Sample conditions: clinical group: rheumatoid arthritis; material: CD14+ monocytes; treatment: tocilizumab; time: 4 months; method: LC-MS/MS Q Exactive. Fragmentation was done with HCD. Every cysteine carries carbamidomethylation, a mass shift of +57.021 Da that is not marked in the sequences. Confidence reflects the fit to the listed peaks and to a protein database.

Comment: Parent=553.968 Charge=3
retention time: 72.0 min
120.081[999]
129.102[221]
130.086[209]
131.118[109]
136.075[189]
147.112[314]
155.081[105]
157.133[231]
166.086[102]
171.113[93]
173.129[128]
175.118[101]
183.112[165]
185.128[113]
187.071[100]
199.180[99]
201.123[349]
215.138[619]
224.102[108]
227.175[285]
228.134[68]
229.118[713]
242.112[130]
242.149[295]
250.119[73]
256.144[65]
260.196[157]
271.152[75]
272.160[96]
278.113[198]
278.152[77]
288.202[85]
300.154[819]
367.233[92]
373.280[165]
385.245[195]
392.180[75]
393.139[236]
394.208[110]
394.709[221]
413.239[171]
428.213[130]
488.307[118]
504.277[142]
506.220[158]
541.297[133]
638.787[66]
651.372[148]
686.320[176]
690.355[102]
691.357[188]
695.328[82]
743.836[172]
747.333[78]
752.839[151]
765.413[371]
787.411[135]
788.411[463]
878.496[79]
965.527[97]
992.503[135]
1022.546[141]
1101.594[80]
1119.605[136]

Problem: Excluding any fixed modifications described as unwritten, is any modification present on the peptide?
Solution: No, there is none to report.

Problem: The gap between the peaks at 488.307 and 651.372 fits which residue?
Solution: It works out to 163.065, which fits tyrosine (Y) (residue mass 163.063).

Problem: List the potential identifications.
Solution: IDAIQPGSINYDLLK
Certainty: confident
Lower-ranked matches: none found

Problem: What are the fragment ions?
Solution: 147.112 [y1], 260.196 [y2], 373.280 [y3], 488.307 [y4], 651.372 [y5], 765.413 [y6], 878.496 [y7], 965.527 [y8], 1022.546 [y9], 1119.605 [y10], 229.118 [b2], 300.154 [b3], 413.239 [b4], 541.297 [b5], 129.102 [y1-H2O], 130.086 [y1-NH3], 1101.594 [y10-H2O], 992.503 [b10-NH3], 201.123 [a2], 272.160 [a3], 385.245 [a4], 224.102 [PGS-H2O internal], 242.112 [PGS internal], 392.180 [YDL internal], 393.139 [NYD internal], 428.213 [DAIQ internal], 506.220 [INYD internal], 136.075 [immonium Y]

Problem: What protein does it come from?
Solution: Plastin-2 (LCP1, P13796), residues 556 to 570.

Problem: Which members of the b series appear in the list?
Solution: b2, b3, b4 and b5.